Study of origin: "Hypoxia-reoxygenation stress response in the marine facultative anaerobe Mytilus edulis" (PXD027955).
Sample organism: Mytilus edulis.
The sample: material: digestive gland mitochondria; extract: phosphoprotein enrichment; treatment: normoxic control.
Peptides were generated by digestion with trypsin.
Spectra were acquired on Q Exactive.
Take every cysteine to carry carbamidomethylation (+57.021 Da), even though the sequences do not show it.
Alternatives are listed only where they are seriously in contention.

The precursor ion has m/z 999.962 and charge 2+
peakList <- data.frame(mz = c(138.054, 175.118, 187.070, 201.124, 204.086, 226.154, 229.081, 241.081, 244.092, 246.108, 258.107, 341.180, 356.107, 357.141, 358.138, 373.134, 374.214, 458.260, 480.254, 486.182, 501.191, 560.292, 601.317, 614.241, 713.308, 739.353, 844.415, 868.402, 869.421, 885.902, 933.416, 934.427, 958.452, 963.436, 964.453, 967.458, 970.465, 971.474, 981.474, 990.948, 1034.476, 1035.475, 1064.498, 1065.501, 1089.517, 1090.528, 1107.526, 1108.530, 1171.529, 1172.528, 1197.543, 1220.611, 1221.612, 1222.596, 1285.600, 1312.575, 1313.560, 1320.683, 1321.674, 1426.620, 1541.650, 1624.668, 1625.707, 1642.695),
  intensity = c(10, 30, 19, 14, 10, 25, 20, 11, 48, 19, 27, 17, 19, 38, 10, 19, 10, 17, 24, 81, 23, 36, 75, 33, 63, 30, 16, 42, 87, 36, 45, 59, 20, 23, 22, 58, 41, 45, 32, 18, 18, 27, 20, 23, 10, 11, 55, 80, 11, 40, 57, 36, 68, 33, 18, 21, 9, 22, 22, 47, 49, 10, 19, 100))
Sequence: DLKTDNDSEIECVASFR (near certain, 99%)
Formula: C82H131N23O33S | Share of listed intensity explained: 26% | Backbone bonds with an ion: 11 of 16 | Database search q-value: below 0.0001 | From protein: Uncharacterized protein (MEDL_53270, A0A8S3UF80) | Neutral mass: 1997.909 Da | Residues the ladder does not order: D1-L2, S8-E9, C12-V13, A14-F16
Interpreted peaks: y1 (175.118); a2 (201.124); b4 (458.260); y4 (480.254); y6 (739.353); y7 (868.402); y15^2 (885.902); y8-NH3 (964.453); y8 (981.474); p-H2O^2 (990.948); y10 (1197.543); y11 (1312.575); y12 (1426.620); y13 (1541.650); y14-H2O (1624.668); y14 (1642.695)